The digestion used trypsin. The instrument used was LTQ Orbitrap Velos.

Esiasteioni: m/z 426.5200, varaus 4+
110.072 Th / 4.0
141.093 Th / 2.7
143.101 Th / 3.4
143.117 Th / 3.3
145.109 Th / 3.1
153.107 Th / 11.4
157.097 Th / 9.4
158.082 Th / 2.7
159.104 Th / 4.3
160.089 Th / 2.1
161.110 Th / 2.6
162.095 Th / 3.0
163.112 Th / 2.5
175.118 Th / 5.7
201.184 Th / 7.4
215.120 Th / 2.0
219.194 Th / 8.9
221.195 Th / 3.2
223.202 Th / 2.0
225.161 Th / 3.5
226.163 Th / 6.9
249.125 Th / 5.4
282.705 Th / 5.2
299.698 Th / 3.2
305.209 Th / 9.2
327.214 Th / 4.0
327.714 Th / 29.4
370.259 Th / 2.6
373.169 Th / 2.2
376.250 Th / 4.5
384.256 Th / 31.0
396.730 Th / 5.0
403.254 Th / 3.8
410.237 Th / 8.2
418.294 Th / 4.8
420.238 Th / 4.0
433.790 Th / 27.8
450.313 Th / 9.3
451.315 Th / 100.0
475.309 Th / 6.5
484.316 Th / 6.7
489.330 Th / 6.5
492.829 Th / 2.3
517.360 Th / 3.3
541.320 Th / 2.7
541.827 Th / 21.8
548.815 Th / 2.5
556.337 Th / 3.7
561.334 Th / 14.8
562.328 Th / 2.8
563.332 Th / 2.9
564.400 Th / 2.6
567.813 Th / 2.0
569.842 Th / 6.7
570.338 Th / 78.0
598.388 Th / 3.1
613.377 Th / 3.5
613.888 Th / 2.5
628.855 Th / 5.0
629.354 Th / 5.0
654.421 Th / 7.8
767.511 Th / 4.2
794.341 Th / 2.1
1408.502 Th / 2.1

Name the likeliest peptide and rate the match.
(itraq8)-IVHIVTDGLK(itraq8), probability 0.99

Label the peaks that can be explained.
110.072 [imm. H]; 226.163 [y1 2+]; 282.705 [y2 2+]; 305.209 [tag ion]; 327.714 [b3 2+]; 373.169 [internal VTDG]; 384.256 [b4 2+]; 418.294 [b1]; 433.790 [b5 2+]; 451.315 [y1]; 475.309 [b6-H2O 2+]; 484.316 [b6 2+]; 517.360 [b2]; 541.827 [b7 2+]; 561.334 [b8-H2O 2+]; 564.400 [y2]; 570.338 [b8 2+]; 654.421 [b3]; 767.511 [b4]

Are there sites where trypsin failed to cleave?
No missed sites.

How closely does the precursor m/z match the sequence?
The calculated value is m/z 426.5223, and the resulting error is -5.5 ppm.

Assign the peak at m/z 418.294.
m/z 418.294 is identified as b1, representing the first residue (I), charge 1+.